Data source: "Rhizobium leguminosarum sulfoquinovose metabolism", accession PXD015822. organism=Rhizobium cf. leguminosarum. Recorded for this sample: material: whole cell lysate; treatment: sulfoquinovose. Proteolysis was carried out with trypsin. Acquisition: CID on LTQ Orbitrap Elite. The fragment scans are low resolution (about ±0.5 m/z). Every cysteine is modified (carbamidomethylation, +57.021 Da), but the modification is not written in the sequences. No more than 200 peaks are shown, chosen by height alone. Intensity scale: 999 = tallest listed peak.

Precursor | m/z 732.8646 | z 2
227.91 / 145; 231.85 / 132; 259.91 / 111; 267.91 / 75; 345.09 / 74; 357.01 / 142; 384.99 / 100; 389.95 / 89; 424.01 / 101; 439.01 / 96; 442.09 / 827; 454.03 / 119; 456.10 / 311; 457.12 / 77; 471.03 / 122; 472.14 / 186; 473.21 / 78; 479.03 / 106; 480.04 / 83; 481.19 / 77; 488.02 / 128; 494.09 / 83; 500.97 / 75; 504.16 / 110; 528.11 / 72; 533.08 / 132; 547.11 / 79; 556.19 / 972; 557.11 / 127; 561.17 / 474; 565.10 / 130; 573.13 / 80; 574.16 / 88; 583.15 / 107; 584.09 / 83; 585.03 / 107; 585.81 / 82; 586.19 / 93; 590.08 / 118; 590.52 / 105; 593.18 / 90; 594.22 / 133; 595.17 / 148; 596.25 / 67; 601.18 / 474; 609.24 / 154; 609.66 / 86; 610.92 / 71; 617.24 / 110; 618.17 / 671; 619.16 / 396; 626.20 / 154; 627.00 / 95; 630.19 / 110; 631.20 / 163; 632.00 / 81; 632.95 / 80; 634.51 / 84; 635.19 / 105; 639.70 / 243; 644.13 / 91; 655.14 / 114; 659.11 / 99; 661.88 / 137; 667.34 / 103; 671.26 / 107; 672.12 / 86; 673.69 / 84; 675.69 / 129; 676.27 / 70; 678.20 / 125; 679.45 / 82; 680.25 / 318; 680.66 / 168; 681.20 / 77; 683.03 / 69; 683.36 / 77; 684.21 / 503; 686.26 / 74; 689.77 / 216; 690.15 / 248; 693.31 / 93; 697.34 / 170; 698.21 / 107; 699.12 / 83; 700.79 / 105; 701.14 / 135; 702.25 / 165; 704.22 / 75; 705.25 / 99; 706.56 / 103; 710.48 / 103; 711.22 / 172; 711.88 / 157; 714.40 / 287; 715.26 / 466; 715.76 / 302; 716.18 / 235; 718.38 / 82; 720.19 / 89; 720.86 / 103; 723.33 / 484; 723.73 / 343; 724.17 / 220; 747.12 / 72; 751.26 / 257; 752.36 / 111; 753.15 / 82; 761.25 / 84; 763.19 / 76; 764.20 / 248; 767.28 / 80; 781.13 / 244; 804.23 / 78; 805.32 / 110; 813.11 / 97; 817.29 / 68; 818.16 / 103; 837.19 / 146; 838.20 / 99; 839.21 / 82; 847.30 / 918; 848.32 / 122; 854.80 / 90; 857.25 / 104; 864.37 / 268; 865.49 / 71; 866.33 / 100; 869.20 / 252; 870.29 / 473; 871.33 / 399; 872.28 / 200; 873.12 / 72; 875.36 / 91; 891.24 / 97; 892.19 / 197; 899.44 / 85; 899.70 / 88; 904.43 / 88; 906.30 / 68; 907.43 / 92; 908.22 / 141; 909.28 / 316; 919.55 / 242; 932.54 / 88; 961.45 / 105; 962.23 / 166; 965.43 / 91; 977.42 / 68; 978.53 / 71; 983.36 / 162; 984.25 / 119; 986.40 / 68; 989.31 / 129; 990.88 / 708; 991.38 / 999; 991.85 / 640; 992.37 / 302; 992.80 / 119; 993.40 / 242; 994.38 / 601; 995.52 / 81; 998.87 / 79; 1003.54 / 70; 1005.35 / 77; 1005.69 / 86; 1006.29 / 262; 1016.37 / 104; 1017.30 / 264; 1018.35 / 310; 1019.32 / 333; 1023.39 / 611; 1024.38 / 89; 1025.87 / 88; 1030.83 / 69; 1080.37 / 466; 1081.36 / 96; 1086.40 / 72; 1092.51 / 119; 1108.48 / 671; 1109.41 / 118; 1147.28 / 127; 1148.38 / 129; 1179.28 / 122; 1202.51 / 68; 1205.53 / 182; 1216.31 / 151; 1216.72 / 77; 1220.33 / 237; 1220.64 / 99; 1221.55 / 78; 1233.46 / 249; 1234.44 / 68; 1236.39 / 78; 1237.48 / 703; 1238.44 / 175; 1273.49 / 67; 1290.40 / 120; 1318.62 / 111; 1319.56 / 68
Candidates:
- NIENFYQNPLGR (99%)
Modifications: none
Chemical formula: C65H97N19O20
Mass error: -0.7 ppm
Intensity explained: 29%
Bond coverage: 10 of 11
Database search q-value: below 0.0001
Measured neutral mass: 1463.715 Da
Order not fixed by the main ion series: N1-I2
Fragment assignments: 556.19 -> y_5; 847.30 -> y_7; 442.09 -> y_4; 1237.48 -> y_10; 618.17 -> b_5; 1108.48 -> y_9; 1023.39 -> b_8; 994.38 -> y_8; 684.21 -> y_6; 601.18 -> b_5-NH3; 723.73 -> p-H2O²⁺; 909.28 -> b_7; 1006.29 -> b_8-NH3; 1233.46 -> b_10; 764.20 -> b_6-NH3; 1238.44 -> y_10 M+1; 357.01 -> b_3; 557.11 -> y_5 M+1; 471.03 -> b_4; 848.32 -> y_7 M+1; 1290.40 -> b_11; 454.03 -> b_4-NH3; 1109.41 -> y_9 M+1; 891.24 -> b_7-H2O; 1024.38 -> b_8 M+1; 995.52 -> y_8 M+1; 1005.35 -> b_8-H2O; 763.19 -> b_6-H2O; 345.09 -> y_3; 1234.44 -> b_10 M+1; 977.42 -> y_8-NH3; 1273.49 -> b_11-NH3